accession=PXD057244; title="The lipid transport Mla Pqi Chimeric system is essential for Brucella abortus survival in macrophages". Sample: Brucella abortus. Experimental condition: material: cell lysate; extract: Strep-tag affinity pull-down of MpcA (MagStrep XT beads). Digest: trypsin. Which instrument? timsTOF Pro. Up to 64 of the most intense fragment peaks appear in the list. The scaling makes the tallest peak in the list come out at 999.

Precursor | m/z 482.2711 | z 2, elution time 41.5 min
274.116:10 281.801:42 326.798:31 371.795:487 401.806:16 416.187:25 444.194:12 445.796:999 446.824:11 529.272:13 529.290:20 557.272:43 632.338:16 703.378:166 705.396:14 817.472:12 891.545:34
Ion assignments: 632.34: y5, 703.38: y6
Match: FIAADWLK
Confidence: 0.90
Mods: none | Bonds covered: 2 of 7 | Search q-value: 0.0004 | Protein: Amino acid ABC transporter, periplasmic amino acid-binding protein (BruAb2_0594, Q578C7) | Residues: 189-196 | Protein's organism: Brucella abortus | Neutral mass: 962.528 Da